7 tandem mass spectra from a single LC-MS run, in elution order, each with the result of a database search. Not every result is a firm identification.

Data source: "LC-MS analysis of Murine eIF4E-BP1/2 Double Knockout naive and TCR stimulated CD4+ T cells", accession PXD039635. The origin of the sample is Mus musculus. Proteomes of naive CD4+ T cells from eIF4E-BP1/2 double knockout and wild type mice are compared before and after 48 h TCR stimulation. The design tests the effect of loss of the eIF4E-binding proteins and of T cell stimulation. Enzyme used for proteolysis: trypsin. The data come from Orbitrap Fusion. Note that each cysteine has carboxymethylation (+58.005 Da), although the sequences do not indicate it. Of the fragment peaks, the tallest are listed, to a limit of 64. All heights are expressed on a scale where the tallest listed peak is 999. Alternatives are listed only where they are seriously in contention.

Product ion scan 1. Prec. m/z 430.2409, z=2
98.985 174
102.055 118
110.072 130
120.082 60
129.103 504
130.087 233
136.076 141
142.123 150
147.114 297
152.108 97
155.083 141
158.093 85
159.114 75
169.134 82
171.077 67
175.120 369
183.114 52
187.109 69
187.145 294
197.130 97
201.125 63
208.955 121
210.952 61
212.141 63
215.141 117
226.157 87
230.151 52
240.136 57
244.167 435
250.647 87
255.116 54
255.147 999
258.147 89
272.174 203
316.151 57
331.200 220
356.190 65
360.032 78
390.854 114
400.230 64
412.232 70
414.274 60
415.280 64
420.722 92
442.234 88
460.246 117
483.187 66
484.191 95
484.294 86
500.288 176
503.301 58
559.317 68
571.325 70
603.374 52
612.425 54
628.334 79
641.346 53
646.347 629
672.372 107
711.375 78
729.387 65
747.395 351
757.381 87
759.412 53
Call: none found

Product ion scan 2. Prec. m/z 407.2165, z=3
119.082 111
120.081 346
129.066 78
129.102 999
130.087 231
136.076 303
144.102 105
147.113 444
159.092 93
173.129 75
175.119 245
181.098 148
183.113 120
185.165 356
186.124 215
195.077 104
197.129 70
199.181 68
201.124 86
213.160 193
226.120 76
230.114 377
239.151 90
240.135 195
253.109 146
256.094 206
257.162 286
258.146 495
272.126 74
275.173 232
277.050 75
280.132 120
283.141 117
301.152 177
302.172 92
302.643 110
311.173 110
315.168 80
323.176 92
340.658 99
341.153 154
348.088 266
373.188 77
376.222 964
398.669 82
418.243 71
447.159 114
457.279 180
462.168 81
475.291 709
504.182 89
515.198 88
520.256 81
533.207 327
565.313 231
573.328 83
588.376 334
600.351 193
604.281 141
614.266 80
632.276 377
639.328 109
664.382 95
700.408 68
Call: GKDCAVIVTQK
Confidence: 99%
Peak identities: {"147.113": "y1", "275.173": "y2", "376.222": "y3", "475.291": "y4", "588.376": "y5", "186.124": "b2", "301.152": "b3", "462.168": "b4", "533.207": "b5", "632.276": "b6", "373.188": "b7++", "129.102": "y1-H2O", "130.087": "y1-NH3", "257.162": "y2-H2O", "258.146": "y2-NH3", "457.279": "y4-H2O", "283.141": "b3-H2O", "515.198": "b5-H2O", "614.266": "b6-H2O", "604.281": "a6", "173.129": "int VT-CO", "183.113": "int VT-H2O", "185.165": "int VI-CO", "201.124": "int VT", "213.160": "int VI", "230.114": "int TQ", "277.050": "int DC", "348.088": "int DCA", "447.159": "int DCAV"}

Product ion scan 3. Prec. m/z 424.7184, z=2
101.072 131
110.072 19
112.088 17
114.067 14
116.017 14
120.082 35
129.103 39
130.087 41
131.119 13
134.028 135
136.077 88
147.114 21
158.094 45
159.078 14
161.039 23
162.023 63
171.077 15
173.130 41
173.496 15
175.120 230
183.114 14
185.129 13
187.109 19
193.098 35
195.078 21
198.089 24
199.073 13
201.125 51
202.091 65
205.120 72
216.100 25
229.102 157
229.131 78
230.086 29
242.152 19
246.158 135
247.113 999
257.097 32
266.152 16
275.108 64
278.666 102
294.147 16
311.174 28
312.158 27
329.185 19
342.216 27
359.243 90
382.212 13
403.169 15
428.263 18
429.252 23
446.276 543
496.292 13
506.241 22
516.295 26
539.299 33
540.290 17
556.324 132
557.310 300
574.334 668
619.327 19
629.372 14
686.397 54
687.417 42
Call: CLQSLAR
Confidence: 90%
Peak identities: {"175.120": "y1", "246.158": "y2", "359.243": "y3", "446.276": "y4", "574.334": "y5", "687.417": "y6", "275.108": "b2", "403.169": "b3", "158.094": "y1-NH3", "229.131": "y2-NH3", "342.216": "y3-NH3", "428.263": "y4-H2O", "429.252": "y4-NH3", "556.324": "y5-H2O", "557.310": "y5-NH3", "278.666": "y5-H2O++", "257.097": "b2-H2O", "134.028": "a1", "247.113": "a2", "173.130": "int SL-CO", "183.114": "int SL-H2O", "185.129": "int LA", "198.089": "int QS-H2O", "201.125": "int SL", "216.100": "int QS", "242.152": "int LQ", "311.174": "int LQS-H2O", "329.185": "int LQS", "101.072": "Q immonium", "112.088": "R-NH3 immonium"}

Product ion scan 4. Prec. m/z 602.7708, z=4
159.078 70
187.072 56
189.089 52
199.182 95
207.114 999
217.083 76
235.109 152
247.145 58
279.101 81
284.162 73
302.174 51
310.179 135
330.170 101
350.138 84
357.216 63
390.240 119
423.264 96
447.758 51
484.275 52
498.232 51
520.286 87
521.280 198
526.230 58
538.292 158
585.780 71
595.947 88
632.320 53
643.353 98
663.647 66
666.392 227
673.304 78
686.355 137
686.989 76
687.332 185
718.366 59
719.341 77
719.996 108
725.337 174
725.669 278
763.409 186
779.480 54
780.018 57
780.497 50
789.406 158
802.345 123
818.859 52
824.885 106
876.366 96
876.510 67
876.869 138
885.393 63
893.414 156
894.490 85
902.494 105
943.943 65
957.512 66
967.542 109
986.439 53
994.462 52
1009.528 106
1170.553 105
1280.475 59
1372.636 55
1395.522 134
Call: AYDATTHFETTCDDIKDIYK
Confidence: 99%
Peak identities: {"310.179": "y2", "423.264": "y3", "538.292": "y4", "666.392": "y5", "779.480": "y6", "390.240": "y6++", "894.490": "y7", "447.758": "y7++", "1009.528": "y8", "1170.553": "y9", "585.780": "y9++", "1372.636": "y11", "824.885": "y13++", "893.414": "y14++", "595.947": "y14+++", "943.943": "y15++", "994.462": "y16++", "686.989": "y17+++", "725.337": "y18+++", "235.109": "b2", "350.138": "b3", "520.286": "y4-H2O", "207.114": "a2", "159.078": "int DA-CO", "187.072": "int DA", "279.101": "int YD", "357.216": "int DIK", "725.669": "y18+++ iso1"}

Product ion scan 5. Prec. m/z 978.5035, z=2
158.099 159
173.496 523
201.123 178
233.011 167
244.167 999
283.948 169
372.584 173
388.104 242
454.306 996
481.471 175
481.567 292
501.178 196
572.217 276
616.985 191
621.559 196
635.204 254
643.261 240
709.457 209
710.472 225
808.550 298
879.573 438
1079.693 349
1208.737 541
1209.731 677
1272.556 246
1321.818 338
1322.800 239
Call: GTDECAIESIAVAAIPIPK
Confidence: 90%
Peak identities: {"244.167": "y2", "454.306": "y4", "879.573": "y9", "1079.693": "y11", "1208.737": "y12", "1321.818": "y13", "635.204": "b6", "201.123": "int SI", "1209.731": "y12 iso1"}

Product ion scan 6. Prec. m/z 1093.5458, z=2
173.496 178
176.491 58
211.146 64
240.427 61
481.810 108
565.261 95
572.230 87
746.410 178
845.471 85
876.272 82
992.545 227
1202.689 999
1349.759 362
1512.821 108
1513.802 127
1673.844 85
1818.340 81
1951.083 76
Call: LGVENCYFPIFVSQAALEK
Confidence: 90%
Peak identities: {"746.410": "y7", "845.471": "y8", "992.545": "y9", "1202.689": "y11", "1349.759": "y12", "1512.821": "y13", "1673.844": "y14", "211.146": "int PI"}

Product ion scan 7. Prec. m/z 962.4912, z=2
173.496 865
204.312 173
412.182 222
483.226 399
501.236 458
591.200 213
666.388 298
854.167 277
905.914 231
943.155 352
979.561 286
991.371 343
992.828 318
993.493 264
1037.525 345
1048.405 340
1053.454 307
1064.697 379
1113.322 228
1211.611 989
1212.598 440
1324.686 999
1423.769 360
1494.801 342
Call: DGVSAAVICAELASFLATK
Confidence: 90%
Peak identities: {"666.388": "y6", "979.561": "y9", "1211.611": "y11", "1324.686": "y12", "1423.769": "y13", "1494.801": "y14", "501.236": "b6", "412.182": "b5-H2O", "483.226": "b6-H2O"}